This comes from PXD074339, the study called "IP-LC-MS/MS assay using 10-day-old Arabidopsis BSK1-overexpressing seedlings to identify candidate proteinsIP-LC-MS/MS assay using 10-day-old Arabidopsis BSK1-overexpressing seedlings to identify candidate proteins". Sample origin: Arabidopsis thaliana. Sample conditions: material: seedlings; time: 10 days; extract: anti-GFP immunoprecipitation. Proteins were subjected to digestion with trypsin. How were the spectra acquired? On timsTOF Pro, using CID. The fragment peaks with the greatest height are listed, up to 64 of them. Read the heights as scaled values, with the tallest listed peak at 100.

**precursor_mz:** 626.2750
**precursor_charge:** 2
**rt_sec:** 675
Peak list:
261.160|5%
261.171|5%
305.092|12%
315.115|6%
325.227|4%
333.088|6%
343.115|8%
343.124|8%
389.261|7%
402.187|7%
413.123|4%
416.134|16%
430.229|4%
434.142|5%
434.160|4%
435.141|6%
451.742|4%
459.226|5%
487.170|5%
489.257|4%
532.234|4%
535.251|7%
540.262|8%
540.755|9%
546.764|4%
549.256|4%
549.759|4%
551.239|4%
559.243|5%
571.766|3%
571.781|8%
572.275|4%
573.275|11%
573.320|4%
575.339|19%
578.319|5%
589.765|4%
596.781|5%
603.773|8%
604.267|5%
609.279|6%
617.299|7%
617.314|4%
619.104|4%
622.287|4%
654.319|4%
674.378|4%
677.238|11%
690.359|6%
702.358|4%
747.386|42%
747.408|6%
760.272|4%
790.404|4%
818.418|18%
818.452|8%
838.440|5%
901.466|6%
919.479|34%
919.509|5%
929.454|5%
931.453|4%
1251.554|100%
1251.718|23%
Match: [+57.0215]-DC[+57.0215]TAGDWKNK [moderate, 70%] / D[+57.0215]C[+57.0215]TAGDWKNK [very weak, 15%]
Positional isomers that this scan does not fully resolve.
Neutral mass: 1250.535 Da
Peaks accounted for (best match):
261.160	y2
305.092	a2
333.088	b2
389.261	y3
416.134	b3-H2O
434.142	b3
487.170	b4-H2O
540.262	y9(2+)
575.339	y4
677.238	b6
690.359	y5
747.386	y6
818.418	y7
901.466	y8-H2O
919.479	y8
1251.554	precursor